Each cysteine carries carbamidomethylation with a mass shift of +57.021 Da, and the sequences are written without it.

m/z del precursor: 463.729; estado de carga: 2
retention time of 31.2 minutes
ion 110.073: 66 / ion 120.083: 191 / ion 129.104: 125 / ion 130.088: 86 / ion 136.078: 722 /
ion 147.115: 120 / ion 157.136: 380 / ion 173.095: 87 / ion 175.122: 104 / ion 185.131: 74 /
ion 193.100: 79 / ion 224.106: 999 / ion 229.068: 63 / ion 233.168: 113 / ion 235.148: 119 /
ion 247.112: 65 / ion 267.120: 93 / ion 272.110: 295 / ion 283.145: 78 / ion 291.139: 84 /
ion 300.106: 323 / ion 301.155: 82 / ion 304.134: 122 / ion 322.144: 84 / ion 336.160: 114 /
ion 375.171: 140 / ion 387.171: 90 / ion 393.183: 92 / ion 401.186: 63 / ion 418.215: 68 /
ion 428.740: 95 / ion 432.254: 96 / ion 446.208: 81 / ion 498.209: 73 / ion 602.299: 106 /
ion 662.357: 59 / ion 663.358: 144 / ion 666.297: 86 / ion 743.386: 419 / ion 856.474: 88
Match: LFNETM[Oxidation]R
Assignment confidence: 0.90
Monoisotopic mass: 925.4328 Da | Bond coverage: 2 of 6 | Residues the ladder does not order: L1-F2, N3-M6
Peak assignments:
175.12,y1
666.30,y5
233.17,a2
120.08,imm(F)

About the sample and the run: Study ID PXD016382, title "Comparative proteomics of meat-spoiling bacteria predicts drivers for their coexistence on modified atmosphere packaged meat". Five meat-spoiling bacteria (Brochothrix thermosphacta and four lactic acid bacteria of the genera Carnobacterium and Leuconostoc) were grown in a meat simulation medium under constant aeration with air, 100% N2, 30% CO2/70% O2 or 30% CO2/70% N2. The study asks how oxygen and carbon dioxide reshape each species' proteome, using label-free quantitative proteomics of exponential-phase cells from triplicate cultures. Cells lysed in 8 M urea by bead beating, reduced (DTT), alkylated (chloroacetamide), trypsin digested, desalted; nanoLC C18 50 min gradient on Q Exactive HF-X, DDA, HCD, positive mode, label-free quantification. Protein cleavage by trypsin. Fragment spectra were generated by HCD and measured on Q Exactive HF-X.